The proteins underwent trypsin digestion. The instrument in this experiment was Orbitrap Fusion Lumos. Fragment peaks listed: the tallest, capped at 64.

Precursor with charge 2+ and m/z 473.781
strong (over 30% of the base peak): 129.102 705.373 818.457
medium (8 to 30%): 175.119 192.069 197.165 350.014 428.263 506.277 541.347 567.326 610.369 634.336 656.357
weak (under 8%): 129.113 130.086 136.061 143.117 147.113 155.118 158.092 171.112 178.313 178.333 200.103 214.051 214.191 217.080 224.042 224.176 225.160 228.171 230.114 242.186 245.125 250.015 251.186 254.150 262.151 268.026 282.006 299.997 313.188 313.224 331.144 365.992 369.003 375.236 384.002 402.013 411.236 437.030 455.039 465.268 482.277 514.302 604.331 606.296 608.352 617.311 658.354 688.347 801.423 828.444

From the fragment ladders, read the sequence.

A neutral mass of 945.547 Da follows from the precursor at m/z 473.781 with charge 2+.

Starting from water plus a proton (19.018), the y series reads from the C-terminus:
y1 175.119: +156.101 = R
y2 262.151: +87.032 = S
y3 375.236: +113.085 = L/I
y4 506.277: +131.041 = M
y5 634.336: +128.059 = Q
y6 705.373: +71.037 = A
y7 818.457: +113.084 = L/I
From the last y ion to the intact peptide (MH+): 128.10 = K

For the b series, read from the N-terminus and start from a proton (1.007):
b2 242.186: +241.179 = a gap that fits K + L/I (order open)
b3 313.224: +71.038 = A

The matched peptide is KLAQMLSR, calculated mass 945.543 Da. The masses do not tell L from I, so that choice is not read from the ladders.

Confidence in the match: very strong, 99%
Assignments: y1+ (175.119); y2+ (262.151); y3+ (375.236); y4+ (506.277); y5+ (634.336); y6+ (705.373); y7+ (818.457); b2+ (242.186); b3+ (313.224); y1-NH3+ (158.092); y2-NH3+ (245.125); y5-NH3+ (617.311); y6-NH3+ (688.347); y7-NH3+ (801.423); b2-H2O+ (224.176); b2-NH3+ (225.160); a2+ (214.191); prec-NH3++ (465.268); int. AQ (200.103); int. LAQ (313.188); int. AQM (331.144); R immonium (129.113)